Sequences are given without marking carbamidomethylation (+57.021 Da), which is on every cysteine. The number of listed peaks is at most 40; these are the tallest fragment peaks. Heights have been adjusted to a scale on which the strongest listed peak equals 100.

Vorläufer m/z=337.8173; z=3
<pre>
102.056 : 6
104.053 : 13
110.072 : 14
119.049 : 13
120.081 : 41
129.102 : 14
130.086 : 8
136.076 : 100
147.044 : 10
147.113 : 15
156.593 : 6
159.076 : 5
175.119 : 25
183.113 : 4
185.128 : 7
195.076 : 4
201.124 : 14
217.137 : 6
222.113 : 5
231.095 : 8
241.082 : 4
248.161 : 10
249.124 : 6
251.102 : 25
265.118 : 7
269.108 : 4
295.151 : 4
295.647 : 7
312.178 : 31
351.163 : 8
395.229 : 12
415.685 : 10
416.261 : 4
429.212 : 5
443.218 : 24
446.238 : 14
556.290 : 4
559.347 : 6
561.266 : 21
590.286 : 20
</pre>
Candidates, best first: {"YEEFMHR": "90%"}
Mods: none; Formula: C45H62N12O13S; Matched intensity: 60%; Cleavages seen: 4 of 6; Protein match: Pyridine nucleotide-disulfide oxidoreductase domain-containing protein 2 (PYROXD2, Q8N2H3); Protein positions: 162-168; Species: Homo sapiens; Neutral mass: 1010.430 Da; Residues whose order the peaks leave open: Y1-E3
What each peak is:
102.056,Imm-E
104.053,Imm-M
110.072,Imm-H
120.081,Imm-F
136.076,Imm-Y
156.593,y2++
175.119,y1
222.113,y3++
265.118,a2
269.108,int MH
295.151,y2-NH3
295.647,y4++
312.178,y2
351.163,y5-H2O++
415.685,y6-H2O++
443.218,y3
590.286,y4

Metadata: Sample species: Homo sapiens. Proteome characterization of gland-confined prostate tumors and adjacent non-malignant prostate tissue from formalin-fixed paraffin-embedded radical prostatectomy specimens. Each tissue extract was quantified against a super-SILAC spike-in standard and fractionated by strong anion exchange into six fractions. This part of the dataset holds six tissue samples. The sample: material: FFPE prostate tissue; extract: whole cell protein extract; method: super-SILAC spike-in, SAX fractionation, Q Exactive. Cleavage enzyme: trypsin. Fragmentation by HCD.